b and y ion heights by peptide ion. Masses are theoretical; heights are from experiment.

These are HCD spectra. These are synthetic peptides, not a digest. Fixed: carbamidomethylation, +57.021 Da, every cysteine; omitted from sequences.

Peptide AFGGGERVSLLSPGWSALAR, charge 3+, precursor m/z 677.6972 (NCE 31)
175.1190 75 y1
219.1128 159 b2
246.1561 33 y2
276.1343 35 b3
333.1557 9 b4
352.1979 27 y6^2
359.2401 52 y3
429.2350 999 y8^2
430.2773 70 y4
431.2143 31 b9^2
472.7511 187 y9^2
487.7563 38 b10^2
517.3093 364 y5
544.2984 26 b11^2
587.8144 39 b12^2
636.3408 15 b13^2
675.3209 21 b7
678.8853 85 y13^2
703.3886 185 y6
756.9359 16 y14^2
760.4100 366 y7
774.3893 34 b8
801.4072 10 b16^2
821.4572 13 y15^2
849.9680 60 y16^2
857.4628 798 y8
861.4213 72 b9
878.4786 74 y17^2
906.9894 675 y18^2
944.4948 295 y9
974.5054 234 b10
1057.5789 34 y10
1087.5895 159 b11
1174.6215 270 b12
1328.6957 22 b14

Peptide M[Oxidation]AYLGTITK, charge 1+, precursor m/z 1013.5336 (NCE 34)
147.1128 68 y1
219.0798 537 b2
248.1605 329 y2
361.2445 223 y3
382.1431 999 b3
462.2922 311 y4
495.2272 232 b4
519.3137 782 y5
552.2487 68 b5
632.3978 483 y6
653.2963 145 b6
766.3804 46 b7
795.4611 378 y7
866.4982 145 y8

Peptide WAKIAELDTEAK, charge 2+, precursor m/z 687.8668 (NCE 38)
147.1128 404 y1
218.1499 694 y2
258.1237 333 b2
347.1925 175 y3
386.2187 129 b3
448.2402 538 y4
499.3027 324 b4
559.3086 87 y10^2
563.2672 326 y5
570.3398 64 b5
676.3512 277 y6
699.3824 33 b6
805.3938 266 y7
876.4309 999 y8
927.4935 33 b8
989.5150 567 y9
1117.6100 145 y10
1188.6471 97 y11

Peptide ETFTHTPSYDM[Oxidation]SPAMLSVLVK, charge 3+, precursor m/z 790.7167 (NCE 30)
147.1128 206 y1
231.0975 62 b2
246.1812 105 y2
359.2653 71 y3
479.2937 553 y9^2
545.3657 175 y5
590.2513 71 b10^2
658.4498 200 y6
717.3203 242 b6
789.4903 327 y7
860.5274 334 y8
901.4050 63 b8
957.5801 999 y9
1044.6122 234 y10
1179.4952 94 b10

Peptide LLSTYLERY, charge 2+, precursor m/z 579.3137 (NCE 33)
182.0812 19 y1
227.1754 271 b2
290.6581 1 y4^2
314.2074 39 b3
338.1823 59 y2
372.1898 17 y5^2
415.2551 3 b4
422.7136 5 y6^2
466.2296 3 y7^2
467.2249 90 y3
488.7767 2 b8^2
578.3184 4 b5
580.3090 196 y4
743.3723 213 y5
844.4199 171 y6
931.4520 999 y7
976.5462 2 b8
1044.5360 109 y8

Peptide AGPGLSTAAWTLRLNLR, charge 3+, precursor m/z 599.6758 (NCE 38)
129.0659 18 b2
175.1190 285 y1
226.1186 21 b3
283.1401 85 b4
288.2030 15 y2
396.2242 130 b5
402.2459 16 y3
515.3300 54 y4
536.3247 16 y8^2
571.8433 66 y9^2
607.3618 119 y10^2
657.8857 260 y11^2
701.4017 999 y12^2
757.9437 325 y13^2
786.4545 879 y14^2
834.9808 78 y15^2
863.4916 13 y16^2
885.5629 12 y7
1142.6793 11 y9

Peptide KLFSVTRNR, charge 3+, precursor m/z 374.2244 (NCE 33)
175.1190 177 y1
242.1863 21 b2
273.6590 9 y4^2
289.1619 36 y2
323.1932 33 y5^2
366.7092 158 y6^2
440.2434 843 y7^2
496.7854 999 y8^2
546.3107 27 y4
645.3791 14 y5
732.4111 63 y6
879.4796 21 y7

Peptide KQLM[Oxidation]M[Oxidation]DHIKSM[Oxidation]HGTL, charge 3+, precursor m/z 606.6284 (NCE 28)
132.1019 68 y1
233.1496 351 y2
458.7044 194 b7^2
515.2465 91 b8^2
520.2713 271 y9^2
579.2939 999 b9^2
661.2974 95 y6
724.8202 74 y12^2
764.8571 223 b12^2
779.3427 119 b6
781.3622 295 y13^2
789.3923 150 y7
793.3678 100 b13^2
845.3915 212 y14^2

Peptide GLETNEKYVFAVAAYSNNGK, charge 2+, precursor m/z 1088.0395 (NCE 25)
519.2521 899 y5
644.2886 390 b6
682.3155 721 y6
753.3526 759 y7
824.3897 934 y8
923.4581 486 y9
935.4469 556 b8
938.4654 755 y17^2
1034.5153 728 b9
1059.5287 815 y19^2
1141.5636 853 y11
1181.5837 999 b10
1240.6321 737 y12
1252.6208 581 b11
1351.6892 631 b12
1403.6954 611 y13
1422.7263 562 b13
1493.7634 511 b14